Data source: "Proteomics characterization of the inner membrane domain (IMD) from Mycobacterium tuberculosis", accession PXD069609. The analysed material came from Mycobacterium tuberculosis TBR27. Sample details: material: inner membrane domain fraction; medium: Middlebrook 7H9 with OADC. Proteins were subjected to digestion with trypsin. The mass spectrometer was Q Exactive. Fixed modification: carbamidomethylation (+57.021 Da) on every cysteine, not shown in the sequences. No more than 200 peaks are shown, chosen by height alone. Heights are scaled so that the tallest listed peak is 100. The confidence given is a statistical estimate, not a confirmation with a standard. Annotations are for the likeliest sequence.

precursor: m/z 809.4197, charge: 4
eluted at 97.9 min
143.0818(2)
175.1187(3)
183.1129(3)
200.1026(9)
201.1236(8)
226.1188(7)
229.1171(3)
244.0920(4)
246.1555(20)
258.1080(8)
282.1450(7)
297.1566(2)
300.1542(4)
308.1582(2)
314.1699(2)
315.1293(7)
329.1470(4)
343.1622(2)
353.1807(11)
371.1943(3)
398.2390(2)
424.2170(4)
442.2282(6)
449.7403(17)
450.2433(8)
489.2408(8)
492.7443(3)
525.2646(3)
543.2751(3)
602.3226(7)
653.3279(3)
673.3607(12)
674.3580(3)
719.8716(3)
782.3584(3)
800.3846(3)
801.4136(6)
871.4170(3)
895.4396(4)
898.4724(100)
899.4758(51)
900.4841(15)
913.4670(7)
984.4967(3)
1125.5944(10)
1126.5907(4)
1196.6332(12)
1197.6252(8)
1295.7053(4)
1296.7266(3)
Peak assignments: 898.47 [y8], 899.48 [y8+i], 246.16 [y2], 449.74 [y8²⁺], 900.48 [y8+2i], 1196.63 [y11], 673.36 [y6], 353.18 [b4-H2O], 1125.59 [y10], 200.10 [int. AQ], 1197.63 [y11+i], 450.24 [y8²⁺+i], 489.24 [y4], 258.11 [int. QE], 201.12 [a2], 913.47 [b9], 602.32 [y5], 226.12 [int. PQ], 315.13 [int. AQD], 282.15 [b3-H2O], 442.23 [b5], 801.41 [y7], 895.44 [b9-H2O], 244.09 [int. QD], 1295.71 [y12], 329.15 [int. AQE], 300.15 [b3], 1126.59 [y10+i], 424.22 [b5-H2O], 1296.73 [y12+i], 800.38 [b8], 984.50 [b10], 371.19 [b4], 674.36 [y6+i], 175.12 [y1], 782.36 [b8-H2O], 229.12 [b2], 653.33 [int. PQALQD], 314.17 [int. DVV], 398.24 [int. VANL], 143.08 [int. AA], 343.16 [int. QDV], 297.16 [int. PQA]
First choice: EVAAAQETLAQELTAAQDVVANLPQALQDAR
Estimated probability: 0.99
Lower-ranked matches: n/a
Modified residues: none
Molecular formula: C137H228N40O50
Calculated mass: 3233.6528 Da
Mass error: -1.0 ppm
Backbone bonds with an ion: 17 of 30
From protein: Cell wall synthesis protein CwsA (cwsA, P9WJF3)
Protein positions: 64-94
Stretches of unproven order: E1-V2, Q6-T8, Q11-V19, N22-L23, Q28-D29